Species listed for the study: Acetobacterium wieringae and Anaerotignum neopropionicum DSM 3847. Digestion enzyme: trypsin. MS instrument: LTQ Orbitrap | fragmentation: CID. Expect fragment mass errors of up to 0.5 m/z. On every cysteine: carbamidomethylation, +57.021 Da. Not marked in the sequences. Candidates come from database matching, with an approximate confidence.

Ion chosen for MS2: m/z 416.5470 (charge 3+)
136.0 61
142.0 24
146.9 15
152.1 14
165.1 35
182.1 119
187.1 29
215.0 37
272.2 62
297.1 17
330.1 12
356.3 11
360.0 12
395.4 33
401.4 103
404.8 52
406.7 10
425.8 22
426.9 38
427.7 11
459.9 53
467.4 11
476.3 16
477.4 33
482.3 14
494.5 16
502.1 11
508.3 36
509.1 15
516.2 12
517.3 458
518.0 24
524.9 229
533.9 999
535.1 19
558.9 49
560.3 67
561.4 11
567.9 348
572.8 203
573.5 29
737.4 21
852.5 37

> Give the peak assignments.
y1 at 182.1 | y8²⁺ at 459.9 | y9²⁺ at 517.3 | y10²⁺ at 567.9 | b2 at 215.0 | b8²⁺ at 425.8 | b10²⁺ at 533.9 | y9-H2O²⁺ at 508.3 | y10-H2O²⁺ at 558.9 | b10-H2O²⁺ at 524.9 | a2 at 187.1 | imm Y at 136.0

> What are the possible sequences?
- LTDGKVHVTDY, probability 99%

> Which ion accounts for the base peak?
m/z 533.9, ion b10²⁺, the first 10 residues (LTDGKVHVTD), charge 2+.

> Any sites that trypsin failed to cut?
1, after K5.